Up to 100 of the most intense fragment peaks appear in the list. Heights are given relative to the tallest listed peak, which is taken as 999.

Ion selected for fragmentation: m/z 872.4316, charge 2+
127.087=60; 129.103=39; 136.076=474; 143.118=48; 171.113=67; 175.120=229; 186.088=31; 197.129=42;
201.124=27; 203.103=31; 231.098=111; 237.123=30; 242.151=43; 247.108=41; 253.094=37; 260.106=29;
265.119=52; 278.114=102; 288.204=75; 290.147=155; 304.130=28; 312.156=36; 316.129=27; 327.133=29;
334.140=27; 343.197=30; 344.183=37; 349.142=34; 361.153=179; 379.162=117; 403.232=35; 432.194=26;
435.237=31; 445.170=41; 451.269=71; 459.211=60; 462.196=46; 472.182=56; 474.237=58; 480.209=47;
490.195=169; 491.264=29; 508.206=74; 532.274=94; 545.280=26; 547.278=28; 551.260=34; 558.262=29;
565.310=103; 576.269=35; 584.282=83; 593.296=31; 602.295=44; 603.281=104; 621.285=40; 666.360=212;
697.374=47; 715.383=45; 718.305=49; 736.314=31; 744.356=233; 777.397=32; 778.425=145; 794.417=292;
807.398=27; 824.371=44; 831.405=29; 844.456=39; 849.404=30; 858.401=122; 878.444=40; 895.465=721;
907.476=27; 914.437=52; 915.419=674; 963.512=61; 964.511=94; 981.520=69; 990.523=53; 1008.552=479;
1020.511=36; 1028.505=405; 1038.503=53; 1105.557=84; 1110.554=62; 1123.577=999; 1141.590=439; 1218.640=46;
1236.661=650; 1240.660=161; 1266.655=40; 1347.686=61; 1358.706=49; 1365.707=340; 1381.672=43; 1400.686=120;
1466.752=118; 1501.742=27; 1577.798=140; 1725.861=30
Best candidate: GGYTELDLTQTNYLR [99%]
Mods: none; Formula: C76H118N20O27; Monoisotopic mass: 1742.8475 Da; Explained intensity: 57%; Observed mass: 1742.849 Da
Assignments: 136.08 imm. Y; 175.12 y1; 203.10 int TE-CO; 231.10 int TE; 237.12 int YT-CO; 247.11 int YT-H2O; 260.11 b3-H2O; 265.12 int YT; 278.11 b3; 288.20 y2; 343.20 int LTQ; 344.18 int TEL; 361.15 b4-H2O; 379.16 b4; 451.27 y3; 459.21 int TELD; 480.21 a5; 490.20 b5-H2O; 508.21 b5; 565.31 y4; 593.30 a6; 603.28 b6-H2O; 621.29 b6; 666.36 y5; 718.31 b7-H2O; 736.31 b7; 777.40 y6-NH3; 794.42 y6; 849.40 b8; 878.44 y7-NH3; 895.47 y7; 1008.55 y8; 1105.56 y9-H2O; 1123.58 y9; 1218.64 y10-H2O; 1236.66 y10; 1347.69 y11-H2O; 1365.71 y11; 1466.75 y12

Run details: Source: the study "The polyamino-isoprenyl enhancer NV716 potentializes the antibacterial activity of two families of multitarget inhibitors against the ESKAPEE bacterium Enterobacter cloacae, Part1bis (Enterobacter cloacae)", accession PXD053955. The sample was prepared from Enterobacter cloacae. Conditions of this sample: strain: ATCC 23355; material: cell lysate; extract: streptavidin enrichment of click-labelled proteins. The peptides result from digestion with trypsin. Mass spectrometer used: Q Exactive Plus. Note that fragments of known charge are reported as if singly charged.